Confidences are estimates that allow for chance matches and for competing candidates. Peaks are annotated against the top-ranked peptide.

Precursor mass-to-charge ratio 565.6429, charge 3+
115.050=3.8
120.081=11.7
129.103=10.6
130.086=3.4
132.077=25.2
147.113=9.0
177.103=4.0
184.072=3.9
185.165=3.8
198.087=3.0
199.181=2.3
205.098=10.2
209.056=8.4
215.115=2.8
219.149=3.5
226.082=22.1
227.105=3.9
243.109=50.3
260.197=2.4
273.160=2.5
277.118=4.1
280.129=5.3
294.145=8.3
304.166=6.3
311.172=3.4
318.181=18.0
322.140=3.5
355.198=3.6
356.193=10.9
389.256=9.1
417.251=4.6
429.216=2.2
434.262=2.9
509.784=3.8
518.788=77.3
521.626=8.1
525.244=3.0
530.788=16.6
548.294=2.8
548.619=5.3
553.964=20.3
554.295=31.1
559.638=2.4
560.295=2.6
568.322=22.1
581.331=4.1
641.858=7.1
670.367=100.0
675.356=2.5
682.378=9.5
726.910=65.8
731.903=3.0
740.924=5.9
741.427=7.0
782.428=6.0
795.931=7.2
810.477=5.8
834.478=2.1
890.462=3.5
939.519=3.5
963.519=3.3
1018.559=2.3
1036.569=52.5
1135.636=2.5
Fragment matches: imm(F) = 120.081; y1-H2O+ = 129.103; y1-NH3+ = 130.086; y1+ = 147.113; int GF-CO = 177.103; int GF = 205.098; a2+ = 215.115; b2-NH3+ = 226.082; int PE = 227.105; b2+ = 243.109; y2+ = 260.197; int GFV = 304.166; int IGF = 318.181; int FSS = 322.140; int PEK = 355.198; b3+ = 356.193; int IGFV = 417.251; y4+ = 434.262; y9-H2O++ = 509.784; y9++ = 518.788; prec-H2O+++ = 559.638; y10++ = 568.322; y5+ = 581.331; y11++ = 641.858; y12++ = 670.367; y6+ = 682.378; y13++ = 726.910; y14-NH3++ = 782.428; y7+ = 810.477; y8+ = 939.519; y9-H2O+ = 1018.559; y9+ = 1036.569; y10+ = 1135.636
First choice: NQIGFVPEKTFSSLK (prob. 99%)
PTMs: none
Calculated monoisotopic mass: 1693.9039 Da
Bonds covered: 12 of 14
Precursor neutral mass: 1693.907 Da
Residues whose order the peaks leave open: N1-Q2

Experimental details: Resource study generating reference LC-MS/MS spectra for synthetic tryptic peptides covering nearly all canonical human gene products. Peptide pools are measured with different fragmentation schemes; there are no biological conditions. How were the ions fragmented? By HCD. Sample: chemically synthesised peptides.